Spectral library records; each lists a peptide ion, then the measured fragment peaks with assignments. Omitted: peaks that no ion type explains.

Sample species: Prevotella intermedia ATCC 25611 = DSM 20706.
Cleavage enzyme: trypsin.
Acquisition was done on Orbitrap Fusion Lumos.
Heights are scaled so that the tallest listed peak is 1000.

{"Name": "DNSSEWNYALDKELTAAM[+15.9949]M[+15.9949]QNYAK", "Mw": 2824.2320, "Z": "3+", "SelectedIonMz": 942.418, "data": [[129.102, 876, "y_1-H2O+"], [130.086, 186, "y_1-NH3+"], [136.075, 591, "immonium Y"], [147.113, 319, "y_1+"], [159.092, 441, "immonium W"], [200.140, 146, "y_2-H2O+"], [202.083, 208, "a_2+"], [212.066, 154, "b_2-H2O+"], [213.050, 186, "b_2-NH3+"], [218.150, 250, "y_2+"], [226.118, 281, "internal-TAA-H2O"], [230.077, 1000, "b_2+"], [244.130, 244, "internal-TAA"], [299.099, 337, "b_3-H2O+"], [317.109, 226, "b_3+"], [349.151, 289, "internal-NYA"], [381.214, 214, "y_3+"], [464.193, 157, "internal-WNY"], [623.314, 202, "y_5+"], [853.387, 243, "y_7-CH4SO+"], [917.381, 141, "y_7+"], [924.429, 313, "y_8-CH4SO+"], [988.426, 191, "y_8+"], [989.431, 203, "y_8+ 13C"], [995.461, 325, "y_9-CH4SO+"], [1059.461, 266, "y_9+"], [1096.512, 435, "y_10-CH4SO+"], [1160.504, 148, "y_10+"], [1209.592, 204, "y_11-CH4SO+"], [1211.560, 217, "y_20++"], [1273.596, 157, "y_11+"]]}
Confidence: near certain

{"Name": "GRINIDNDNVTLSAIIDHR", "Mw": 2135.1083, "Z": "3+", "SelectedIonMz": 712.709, "data": [[110.071, 299, "immonium H"], [175.118, 483, "y_1+"], [312.177, 1000, "y_2+"], [498.232, 131, "b_9-NH3++"], [540.287, 284, "y_4+"], [554.339, 168, "b_5+"], [598.289, 226, "b_11-NH3++"], [653.372, 245, "y_5+"], [669.366, 257, "b_6+"], [724.408, 334, "y_6+"], [783.409, 144, "b_7+"], [811.441, 978, "y_7+"], [898.438, 547, "b_8+"], [924.525, 515, "y_8+"], [1012.479, 753, "b_9+"], [1025.572, 602, "y_9+"], [1083.549, 194, "a_10+"], [1111.547, 216, "b_10+"], [1194.583, 224, "b_11-H2O+"], [1212.588, 139, "b_11+"]]}
Confidence: near certain

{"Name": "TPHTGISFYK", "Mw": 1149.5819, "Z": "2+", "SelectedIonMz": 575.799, "data": [[84.080, 98, "immonium K-NH3"], [86.096, 99, "immonium L/I"], [110.071, 761, "immonium H"], [120.080, 204, "immonium F"], [129.102, 412, "y_1-H2O+"], [130.086, 324, "y_1-NH3+"], [136.075, 659, "immonium Y"], [147.112, 584, "y_1+"], [171.113, 233, "a_2+"], [199.107, 148, "b_2+"], [211.119, 50, "internal-HT-CO"], [235.119, 226, "internal-PH"], [239.114, 290, "internal-HT"], [292.165, 63, "y_2-H2O+"], [310.176, 447, "y_2+"], [318.156, 167, "b_3-H2O+"], [336.166, 151, "b_3+"], [409.219, 86, "internal-HTGI"], [457.244, 92, "y_3+"], [467.743, 844, "y_8-H2O++"], [476.748, 1000, "y_8++"], [516.269, 130, "y_9-H2O++"], [525.274, 202, "y_9++"], [544.277, 183, "y_4+"], [566.792, 150, "precursor-H2O++"], [657.360, 49, "y_5+"], [676.340, 62, "b_7-H2O+"], [694.352, 47, "b_7+"], [714.382, 398, "y_6+"], [797.416, 84, "y_7-H2O+"], [815.429, 596, "y_7+"], [823.409, 130, "b_8-H2O+"], [841.419, 48, "b_8+"], [934.478, 62, "y_8-H2O+"], [952.487, 276, "y_8+"]]}
Confidence: near certain

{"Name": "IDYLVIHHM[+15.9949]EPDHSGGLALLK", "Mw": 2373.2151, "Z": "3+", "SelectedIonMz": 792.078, "data": [[110.071, 479, "immonium H"], [129.102, 889, "y_1-H2O+"], [130.086, 276, "y_1-NH3+"], [136.076, 1000, "immonium Y"], [147.113, 467, "y_1+"], [201.124, 162, "a_2+"], [228.135, 165, "internal-GGL"], [229.118, 118, "b_2+"], [242.187, 90, "y_2-H2O+"], [260.197, 200, "y_2+"], [392.182, 378, "b_3+"], [604.335, 123, "b_5+"], [671.446, 102, "y_7+"], [728.881, 106, "y_14-CH4SO++"], [758.480, 88, "y_8+"], [760.886, 89, "y_14++"], [797.411, 94, "y_15-CH4SO++"], [829.413, 129, "y_15++"], [885.953, 104, "y_16++"], [895.537, 113, "y_9+"], [1001.479, 152, "b_18++"], [1073.562, 97, "y_19++"], [1107.618, 89, "y_11+"]]}
Confidence: near certain